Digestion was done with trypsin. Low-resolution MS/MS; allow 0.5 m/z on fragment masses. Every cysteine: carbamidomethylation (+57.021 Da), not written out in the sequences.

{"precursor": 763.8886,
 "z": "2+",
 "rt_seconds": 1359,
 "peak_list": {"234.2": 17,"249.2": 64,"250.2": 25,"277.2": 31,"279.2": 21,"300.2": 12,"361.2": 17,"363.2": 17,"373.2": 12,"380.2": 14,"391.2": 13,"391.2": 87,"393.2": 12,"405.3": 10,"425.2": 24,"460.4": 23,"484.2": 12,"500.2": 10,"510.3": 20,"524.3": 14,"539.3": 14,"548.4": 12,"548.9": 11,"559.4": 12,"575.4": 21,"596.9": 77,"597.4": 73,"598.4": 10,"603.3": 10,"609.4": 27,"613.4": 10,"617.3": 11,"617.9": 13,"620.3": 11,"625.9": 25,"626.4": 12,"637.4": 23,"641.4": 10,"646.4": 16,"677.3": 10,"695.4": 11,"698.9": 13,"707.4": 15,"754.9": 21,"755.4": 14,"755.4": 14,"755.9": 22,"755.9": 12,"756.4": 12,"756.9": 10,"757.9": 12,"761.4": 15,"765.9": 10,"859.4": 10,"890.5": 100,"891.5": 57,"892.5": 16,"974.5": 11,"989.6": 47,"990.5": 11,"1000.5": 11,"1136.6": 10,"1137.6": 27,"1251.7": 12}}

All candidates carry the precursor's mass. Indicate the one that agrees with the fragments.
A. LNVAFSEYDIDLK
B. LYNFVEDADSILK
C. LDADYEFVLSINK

B, LYNFVEDADSILK. How many b and y ions does each candidate match? 4 for A, 14 for B and 2 for C.

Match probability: 0.99
Peaks accounted for: 249.2 a2; 277.2 b2; 363.2 a3; 373.2 b3-H2O or y3; 391.2 b3; 460.4 y4; 510.3 a4; 575.4 y5; 609.4 a5; 620.3 b5-NH3; 625.9 y11++; 637.4 b5; 646.4 y6; 707.4 y12++; 754.9 p-H2O++; 761.4 y7; 890.5 y8; 891.5 y8 M+1; 989.6 y9; 990.5 y9 M+1; 1136.6 y10